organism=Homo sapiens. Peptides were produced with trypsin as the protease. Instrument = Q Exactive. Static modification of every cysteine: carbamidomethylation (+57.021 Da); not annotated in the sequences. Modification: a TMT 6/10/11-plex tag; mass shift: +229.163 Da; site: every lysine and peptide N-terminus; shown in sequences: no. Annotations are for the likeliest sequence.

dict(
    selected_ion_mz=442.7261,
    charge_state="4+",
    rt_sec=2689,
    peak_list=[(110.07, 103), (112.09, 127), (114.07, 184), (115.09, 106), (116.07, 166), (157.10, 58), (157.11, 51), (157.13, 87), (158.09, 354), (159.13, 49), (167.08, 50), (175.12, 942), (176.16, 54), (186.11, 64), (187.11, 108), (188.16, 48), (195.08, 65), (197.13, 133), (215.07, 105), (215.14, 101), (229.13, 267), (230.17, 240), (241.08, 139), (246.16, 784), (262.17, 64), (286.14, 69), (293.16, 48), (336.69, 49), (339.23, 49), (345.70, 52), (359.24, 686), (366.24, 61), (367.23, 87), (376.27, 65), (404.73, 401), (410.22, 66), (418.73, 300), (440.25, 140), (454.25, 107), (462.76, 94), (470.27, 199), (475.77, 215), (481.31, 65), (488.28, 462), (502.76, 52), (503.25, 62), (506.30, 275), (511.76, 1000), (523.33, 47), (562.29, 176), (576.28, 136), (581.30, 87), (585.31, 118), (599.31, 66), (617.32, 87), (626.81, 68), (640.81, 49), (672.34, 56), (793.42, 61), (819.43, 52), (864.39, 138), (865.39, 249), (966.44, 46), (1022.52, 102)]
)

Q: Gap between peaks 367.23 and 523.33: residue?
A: The separation is 156.10, consistent with arginine (R) at residue mass 156.10.

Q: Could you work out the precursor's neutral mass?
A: From (m/z − 1.00728) × 4 we get 1766.875 Da.

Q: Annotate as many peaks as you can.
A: y1 175.12 | y2 246.16 | y3 359.24 | y4 488.28 | y5 617.32 | b1 367.23 | b2 523.33 | b2^2+ 262.17 | b5^2+ 418.73 | b6^2+ 454.25 | b7 1022.52 | b7^2+ 511.76 | b8^2+ 576.28 | b9^2+ 640.81 | y1-H2O 157.11 | y1-NH3 158.09 | y2-NH3 229.13 | y4-H2O 470.27 | y5-H2O 599.31 | b2-NH3 506.30 | b4-NH3^2+ 345.70 | b5-NH3 819.43 | b5-NH3^2+ 410.22 | b7-H2O^2+ 502.76 | b7-NH3^2+ 503.25 | a1 339.23 | imm. H 110.07 | imm. R-NH3 112.09 | intact tag 230.17

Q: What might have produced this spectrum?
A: HRPSEADEEELAR
Estimated confidence: secure, 99%

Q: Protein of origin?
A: AP-3 complex subunit delta-1 (AP3D1, O14617), residues 655 to 667.

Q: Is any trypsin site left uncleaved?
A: Missed sites: 0.